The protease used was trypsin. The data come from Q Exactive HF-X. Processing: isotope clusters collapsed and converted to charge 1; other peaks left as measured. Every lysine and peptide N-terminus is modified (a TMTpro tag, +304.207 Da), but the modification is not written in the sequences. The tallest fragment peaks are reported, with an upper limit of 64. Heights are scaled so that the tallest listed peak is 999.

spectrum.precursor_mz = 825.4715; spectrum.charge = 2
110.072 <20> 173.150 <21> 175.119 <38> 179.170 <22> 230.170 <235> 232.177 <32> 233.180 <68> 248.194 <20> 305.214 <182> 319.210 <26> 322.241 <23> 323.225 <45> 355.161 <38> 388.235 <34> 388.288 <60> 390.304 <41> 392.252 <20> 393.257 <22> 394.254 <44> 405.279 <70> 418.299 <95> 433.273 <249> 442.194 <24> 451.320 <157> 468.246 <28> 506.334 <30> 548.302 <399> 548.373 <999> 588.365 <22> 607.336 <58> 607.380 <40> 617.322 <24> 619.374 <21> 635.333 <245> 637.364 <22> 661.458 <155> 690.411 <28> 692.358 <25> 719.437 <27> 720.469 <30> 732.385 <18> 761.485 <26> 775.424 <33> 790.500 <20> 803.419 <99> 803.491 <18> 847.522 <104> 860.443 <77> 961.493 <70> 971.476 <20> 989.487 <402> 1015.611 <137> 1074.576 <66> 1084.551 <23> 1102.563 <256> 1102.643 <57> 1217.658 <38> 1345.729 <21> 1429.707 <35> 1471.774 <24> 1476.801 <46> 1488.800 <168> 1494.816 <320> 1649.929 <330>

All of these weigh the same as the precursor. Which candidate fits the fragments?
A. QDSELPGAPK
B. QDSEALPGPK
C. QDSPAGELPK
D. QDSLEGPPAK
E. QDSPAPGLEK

Answer: C

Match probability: 0.99
Peak annotations: y1 at 451.320, y2 at 548.373, y3 at 661.458, y4 at 790.500, y5 at 847.522, y7 at 1015.611, y8 at 1102.643, b1 at 433.273, b2 at 548.302, b3 at 635.333, b4 at 732.385, b5 at 803.419, b6 at 860.443, b7 at 989.487, b8 at 1102.563, b3-H2O at 617.322, b7-H2O at 971.476, b8-H2O at 1084.551, a1 at 405.279, a3 at 607.336, a5 at 775.424, a7 at 961.493, a8 at 1074.576, precursor at 1649.929, internal PAGE at 355.161, internal PAGEL at 468.246, whole tag at 305.214